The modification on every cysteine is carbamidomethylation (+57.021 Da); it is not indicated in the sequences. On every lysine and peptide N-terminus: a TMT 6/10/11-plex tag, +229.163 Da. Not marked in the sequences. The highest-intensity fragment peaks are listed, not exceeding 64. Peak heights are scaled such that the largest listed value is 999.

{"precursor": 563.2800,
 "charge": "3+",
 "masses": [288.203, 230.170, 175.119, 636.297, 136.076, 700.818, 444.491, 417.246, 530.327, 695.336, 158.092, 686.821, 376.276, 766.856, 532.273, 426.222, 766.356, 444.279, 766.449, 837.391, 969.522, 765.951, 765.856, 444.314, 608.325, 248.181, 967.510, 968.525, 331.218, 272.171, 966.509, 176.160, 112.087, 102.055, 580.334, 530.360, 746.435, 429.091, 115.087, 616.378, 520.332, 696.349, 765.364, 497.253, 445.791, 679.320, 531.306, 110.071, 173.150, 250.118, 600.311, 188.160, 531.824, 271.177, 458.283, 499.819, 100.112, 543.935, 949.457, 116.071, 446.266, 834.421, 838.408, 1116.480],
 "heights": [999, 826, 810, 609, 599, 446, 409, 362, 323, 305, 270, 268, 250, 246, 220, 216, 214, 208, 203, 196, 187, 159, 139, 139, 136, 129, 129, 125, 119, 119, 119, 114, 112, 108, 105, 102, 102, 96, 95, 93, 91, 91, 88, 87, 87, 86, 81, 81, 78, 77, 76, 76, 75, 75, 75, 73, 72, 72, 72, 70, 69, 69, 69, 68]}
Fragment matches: 102.055 [Imm-E], 112.087 [Imm-R-NH3], 136.076 [Imm-Y], 158.092 [y(1)-NH3], 175.119 [y(1)], 230.170 [intact tag], 271.177 [y(2)-NH3], 288.203 [y(2)], 331.218 [b(1)], 417.246 [y(3)], 426.222 [y(6)(2+)], 497.253 [b(6)(2+)], 532.273 [y(4)], 580.334 [a(3)], 608.325 [b(3)], 636.297 [b(8)(2+)], 695.336 [y(5)], 700.818 [b(9)(2+)], 837.391 [b(5)]
Candidate sequences:
1. TNYNDRYDEIR (prob. 0.99)
Mods: only the fixed ones; Precursor error: +1.0 ppm; Intensity explained: 54%

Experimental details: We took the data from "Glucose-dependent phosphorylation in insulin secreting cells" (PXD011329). Organism: Rattus norvegicus. Sample details: strain: INS-1E; material: cell lysate; medium: Krebs-Ringer bicarbonate HEPES buffer; multiplexed conditions: high glucose 16.7 mM and low glucose 2.5 mM at 5, 30 and 60 min. Protease for the digest: trypsin. Instrument of acquisition: LTQ Orbitrap Elite.